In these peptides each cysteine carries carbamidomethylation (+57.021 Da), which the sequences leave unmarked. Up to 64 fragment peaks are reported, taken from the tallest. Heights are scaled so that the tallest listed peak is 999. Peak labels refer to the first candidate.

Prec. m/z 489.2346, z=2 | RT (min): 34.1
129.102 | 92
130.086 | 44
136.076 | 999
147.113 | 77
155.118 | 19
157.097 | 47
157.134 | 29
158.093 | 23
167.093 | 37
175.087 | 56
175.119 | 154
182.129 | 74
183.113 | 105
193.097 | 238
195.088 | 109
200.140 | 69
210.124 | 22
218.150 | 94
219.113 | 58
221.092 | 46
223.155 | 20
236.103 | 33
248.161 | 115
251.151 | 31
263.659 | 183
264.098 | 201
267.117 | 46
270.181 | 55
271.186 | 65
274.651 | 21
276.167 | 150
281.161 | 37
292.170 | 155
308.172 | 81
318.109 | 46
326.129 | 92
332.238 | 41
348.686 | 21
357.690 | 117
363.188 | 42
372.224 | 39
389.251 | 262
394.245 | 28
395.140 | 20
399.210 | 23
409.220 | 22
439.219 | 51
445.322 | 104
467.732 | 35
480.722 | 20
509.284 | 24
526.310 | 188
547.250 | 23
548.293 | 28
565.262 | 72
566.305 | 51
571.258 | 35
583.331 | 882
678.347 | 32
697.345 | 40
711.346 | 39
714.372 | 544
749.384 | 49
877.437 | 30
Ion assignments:
175.12: y1
276.17: y2
389.25: y3
526.31: y4
263.66: y4^2+
583.33: y5
292.17: y5^2+
714.37: y6
357.69: y6^2+
877.44: y7
439.22: y7^2+
264.10: b2
395.14: b3
158.09: y1-NH3
372.22: y3-NH3
509.28: y4-NH3
566.31: y5-NH3
697.35: y6-NH3
348.69: y6-H2O^2+
236.10: a2
480.72: precursor-NH3^2+
167.09: GH-CO internal
195.09: GH internal
223.16: HL-CO internal
251.15: HL internal
308.17: GHL internal
326.13: MGH internal
409.22: GHLT internal
136.08: Y immonium
Possible identities:
* (carb)-GYMGHLTR - high, 99%
Modifications: carbamylation on the N-terminus
Precursor neutral mass: 976.455 Da

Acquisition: Taxon: Homo sapiens. Sample details: clinical group: histologically normal; time: adult; material: CD4+ T cells; extract: basic reversed-phase peptide fractionation; method: basic reversed-phase fractionation, LTQ Orbitrap Elite; fraction: 02. The digest was prepared with trypsin. Fragmentation mode: HCD.